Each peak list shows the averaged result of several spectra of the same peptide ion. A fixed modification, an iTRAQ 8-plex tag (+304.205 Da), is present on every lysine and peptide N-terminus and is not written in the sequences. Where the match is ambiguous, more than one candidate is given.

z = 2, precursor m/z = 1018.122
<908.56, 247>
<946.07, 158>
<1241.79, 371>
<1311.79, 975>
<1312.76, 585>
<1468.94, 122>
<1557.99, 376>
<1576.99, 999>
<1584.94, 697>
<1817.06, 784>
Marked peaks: 1311.79 is b10, 1584.94 is b13, 1312.76 is b10 13C, 908.56 is y6, 1468.94 is b12-17
Peptide candidates:
- GVPLTQLNLASSVK (prob. 0.60)
- something unlisted (prob. 0.40)

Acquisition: organism=Arabidopsis thaliana. Fragmentation: CID. MS2 resolution: low (0.5 m/z tolerance).